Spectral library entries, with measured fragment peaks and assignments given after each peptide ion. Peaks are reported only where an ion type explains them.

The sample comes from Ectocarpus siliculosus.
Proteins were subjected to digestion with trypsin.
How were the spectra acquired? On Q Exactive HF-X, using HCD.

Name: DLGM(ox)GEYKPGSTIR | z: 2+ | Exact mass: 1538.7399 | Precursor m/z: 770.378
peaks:
{136.076, 536} <imm(Y)>
{175.119, 157} <y1+>
{201.124, 188} <a2+>
{229.119, 85} <b2+>
{286.140, 214} <b3+>
{554.293, 104} <y10++>
{555.244, 78} <b6-CH4SO+>
{627.809, 81} <y11++>
{630.357, 881} <y6+>
{656.322, 250} <y12++>
{680.867, 103} <y13-CH4SO++>
{712.867, 127} <y13++>
{738.379, 1000} <precursor-CH4SO++>
{758.452, 190} <y7+>
{761.366, 99} <precursor-H2O++>
{761.872, 107} <precursor-NH3++>
{921.514, 240} <y8+>
{1107.580, 197} <y10+>
Probability correct: 99%

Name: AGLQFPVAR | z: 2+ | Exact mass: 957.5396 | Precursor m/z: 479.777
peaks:
{70.066, 113} <imm(P)>
{72.081, 215} <imm(V)>
{86.097, 1000} <imm(L/I)>
{101.071, 191} <a2+>
{120.081, 174} <imm(F)>
{175.119, 172} <y1+>
{221.642, 106} <y4++>
{242.150, 274} <b3+>
{442.277, 440} <y4+>
{589.346, 323} <y5+>
{717.404, 148} <y6+>
Probability correct: 98%

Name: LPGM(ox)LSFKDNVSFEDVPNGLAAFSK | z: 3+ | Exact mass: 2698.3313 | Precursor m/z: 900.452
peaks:
{207.113, 49} <int. SF-CO>
{211.144, 32} <b2+>
{212.103, 33} <int. PN>
{230.077, 31} <int. DN>
{234.145, 63} <y2+>
{235.108, 46} <int. SF>
{269.124, 33} <int. PNG>
{302.117, 57} <int. PGM(ox)>
{381.213, 63} <y3+>
{382.211, 42} <int. PNGL>
{392.145, 48} <int. FED>
{415.201, 108} <b4+>
{452.250, 73} <y4+>
{452.748, 147} <y9++>
{479.177, 58} <int. SFED>
{523.287, 104} <y5+>
{528.286, 50} <b5+>
{693.394, 81} <y7+>
{762.383, 43} <b7+>
{791.388, 35} <b14++>
{807.438, 73} <y8+>
{848.897, 227} <b15++>
{886.475, 34} <y9-H2O+>
{887.467, 54} <y9-NH3+>
{898.430, 46} <b16++>
{904.488, 1000} <y9+>
{1003.557, 102} <y10+>
{1118.583, 147} <y11+>
{1218.613, 51} <b11+>
{1247.625, 119} <y12+>
{1394.695, 79} <y13+>
{1481.731, 107} <y14+>
Probability correct: 99%